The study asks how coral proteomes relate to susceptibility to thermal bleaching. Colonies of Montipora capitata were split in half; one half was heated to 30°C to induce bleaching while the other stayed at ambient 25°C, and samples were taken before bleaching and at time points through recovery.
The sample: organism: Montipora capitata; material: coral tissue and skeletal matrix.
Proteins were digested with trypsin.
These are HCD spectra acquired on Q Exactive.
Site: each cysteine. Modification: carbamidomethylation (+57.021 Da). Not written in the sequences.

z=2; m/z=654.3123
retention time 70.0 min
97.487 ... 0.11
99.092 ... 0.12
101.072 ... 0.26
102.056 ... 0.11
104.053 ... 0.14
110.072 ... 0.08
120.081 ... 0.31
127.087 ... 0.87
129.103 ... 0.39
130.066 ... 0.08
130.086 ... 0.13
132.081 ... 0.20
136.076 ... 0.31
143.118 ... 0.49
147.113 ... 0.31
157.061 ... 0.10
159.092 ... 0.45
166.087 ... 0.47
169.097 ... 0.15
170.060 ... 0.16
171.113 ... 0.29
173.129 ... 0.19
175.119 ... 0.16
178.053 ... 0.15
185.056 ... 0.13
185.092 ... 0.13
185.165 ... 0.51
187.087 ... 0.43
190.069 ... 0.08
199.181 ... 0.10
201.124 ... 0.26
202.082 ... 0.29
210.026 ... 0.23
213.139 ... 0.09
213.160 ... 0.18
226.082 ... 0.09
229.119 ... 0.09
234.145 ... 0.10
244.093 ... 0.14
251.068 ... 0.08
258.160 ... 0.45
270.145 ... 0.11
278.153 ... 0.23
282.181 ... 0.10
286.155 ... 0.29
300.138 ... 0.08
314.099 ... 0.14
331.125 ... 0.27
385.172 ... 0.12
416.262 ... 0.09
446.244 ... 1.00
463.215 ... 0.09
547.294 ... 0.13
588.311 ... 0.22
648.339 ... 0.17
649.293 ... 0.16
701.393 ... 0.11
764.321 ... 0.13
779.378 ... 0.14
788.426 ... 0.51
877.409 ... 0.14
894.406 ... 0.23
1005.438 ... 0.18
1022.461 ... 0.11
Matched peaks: y1 (147.11); y2 (278.15); y4 (446.24); y5 (547.29); y6 (648.34); y7 (779.38); y8 (894.41); y9 (1022.46); b2 (286.16); y1-H2O (129.10); y1-NH3 (130.09); y9-NH3 (1005.44); a2 (258.16); int. TPA (270.15); int. PAM (300.14); immonium Q (101.07); immonium M (104.05); immonium W (159.09)
Best candidate: VWQDMTTPAMK
Conf.: 0.99
Next best: none in contention
Chemical formula: C57H90N14O17S2 | Mass error: +3.9 ppm | Intensity explained: 34% | Bond coverage: 8 of 10 | Residues whose order the peaks leave open: V1-W2, P8-A9